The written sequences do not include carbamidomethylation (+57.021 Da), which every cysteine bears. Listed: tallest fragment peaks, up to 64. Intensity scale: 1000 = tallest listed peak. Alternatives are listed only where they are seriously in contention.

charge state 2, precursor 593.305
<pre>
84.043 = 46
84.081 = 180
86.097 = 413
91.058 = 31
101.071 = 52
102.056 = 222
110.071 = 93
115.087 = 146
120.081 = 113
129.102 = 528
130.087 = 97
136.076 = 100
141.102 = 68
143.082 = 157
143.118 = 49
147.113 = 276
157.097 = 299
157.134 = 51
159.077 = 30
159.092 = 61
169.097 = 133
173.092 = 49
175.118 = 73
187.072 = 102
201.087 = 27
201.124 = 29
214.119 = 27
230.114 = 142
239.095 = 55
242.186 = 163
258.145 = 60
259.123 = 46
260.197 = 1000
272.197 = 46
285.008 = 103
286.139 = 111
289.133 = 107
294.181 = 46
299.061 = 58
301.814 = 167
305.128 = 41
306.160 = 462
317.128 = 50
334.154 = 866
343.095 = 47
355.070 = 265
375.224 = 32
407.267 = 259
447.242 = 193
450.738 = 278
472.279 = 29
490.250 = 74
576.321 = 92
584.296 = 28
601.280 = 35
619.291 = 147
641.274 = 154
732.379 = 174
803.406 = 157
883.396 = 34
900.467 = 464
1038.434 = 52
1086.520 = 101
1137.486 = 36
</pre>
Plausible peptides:
1. VGEPALEDDLK (0.99)
Modified residues: none; Chemical formula: C51H84N12O20; Explained intensity: 55%; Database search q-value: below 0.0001; Neutral mass: 1184.595 Da
Peak labels:
260.20: y2
129.10: a2
900.47: y8
86.10: immonium L/I
157.10: b2
450.74: y8++
147.11: y1
102.06: immonium E
84.08: immonium K-NH3
732.38: y6
242.19: y2-H2O
803.41: y7
641.27: int(PALEDD)
619.29: y5
169.10: int(PA)
286.14: b3
187.07: int(GE)
1086.52: y10
130.09: y1-NH3
490.25: y4
141.10: int(PA-CO)
258.15: a3
601.28: y5-H2O
375.22: y3
159.08: int(GE-CO)
584.30: precursor-H2O++

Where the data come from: Organism(s): Sordaria macrospora. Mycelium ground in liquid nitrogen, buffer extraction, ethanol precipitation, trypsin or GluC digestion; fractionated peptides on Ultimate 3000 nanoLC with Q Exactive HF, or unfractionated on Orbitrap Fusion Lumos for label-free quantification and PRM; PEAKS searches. Sample details: strain: R19027 (wild type); genotype: wild type; genome: PRJNA391581; material: mycelium; time: 7 days; medium: BMM liquid medium; method: trypsin digestion, pH 8. Protease used: trypsin.